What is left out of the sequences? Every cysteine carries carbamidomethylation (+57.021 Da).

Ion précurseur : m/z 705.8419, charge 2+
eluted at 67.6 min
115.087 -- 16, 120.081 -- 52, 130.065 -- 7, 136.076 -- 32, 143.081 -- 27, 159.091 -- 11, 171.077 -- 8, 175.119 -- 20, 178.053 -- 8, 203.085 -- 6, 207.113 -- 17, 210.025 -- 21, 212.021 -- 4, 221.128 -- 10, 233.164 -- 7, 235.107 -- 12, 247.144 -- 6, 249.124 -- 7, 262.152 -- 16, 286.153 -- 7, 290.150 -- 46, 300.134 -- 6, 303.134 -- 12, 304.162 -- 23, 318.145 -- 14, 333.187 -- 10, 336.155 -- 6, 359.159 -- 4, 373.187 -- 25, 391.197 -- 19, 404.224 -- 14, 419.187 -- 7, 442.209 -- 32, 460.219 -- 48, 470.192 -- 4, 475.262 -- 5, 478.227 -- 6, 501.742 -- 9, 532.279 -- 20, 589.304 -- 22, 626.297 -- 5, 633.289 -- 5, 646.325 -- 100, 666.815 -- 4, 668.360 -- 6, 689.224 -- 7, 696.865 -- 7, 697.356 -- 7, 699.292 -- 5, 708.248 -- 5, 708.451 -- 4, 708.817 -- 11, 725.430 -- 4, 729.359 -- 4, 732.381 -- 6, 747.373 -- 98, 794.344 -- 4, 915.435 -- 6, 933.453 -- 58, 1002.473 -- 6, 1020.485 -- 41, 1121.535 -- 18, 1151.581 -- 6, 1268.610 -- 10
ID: (carb)-VFTSWTGGGAAASR (90%)
Calculated mass: 1409.6688 Da; Share of listed intensity explained: 71%; Bonds covered: 13 of 13; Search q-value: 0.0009; Protein: Protease 1 (P15636); Position in protein: 435-448; Protein's organism: Achromobacter lyticus; Neutral mass: 1409.669 Da
Peak assignments: y1 +R (175.119), y2 +S (262.152), y3 +A (333.187), y4 +A (404.224), y5 +A (475.262), y6 +G (532.279), y7 +G (589.304), y8 +G (646.325), y9 +T (747.373), y10 +W (933.453), y11 +S (1020.485), y12 +T (1121.535), y13 +F (1268.610), b1 +(carb)-V (143.081), b2 +F (290.150), b3 +T (391.197), b4 +S (478.227), y7-H2O++ (286.153), y9-H2O (729.359), y10-H2O (915.435), y11-H2O (1002.473), y11-H2O++ (501.742), b3-H2O (373.187), b4-H2O (460.219), a1 (115.087), internal-FT-CO (221.128), internal-FT (249.124), internal-FTS-H2O (318.145), internal-FTS (336.155), immonium F (120.081), immonium W (159.091)

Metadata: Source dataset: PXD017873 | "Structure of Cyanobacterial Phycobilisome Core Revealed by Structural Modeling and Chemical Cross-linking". This sample is of Synechocystis sp. PCC 6803 substr. GT-S origin. Sample details: treatment: BS3 chemical cross-linking. The protease used was trypsin. Measurements were performed with Q Exactive HF as the instrument.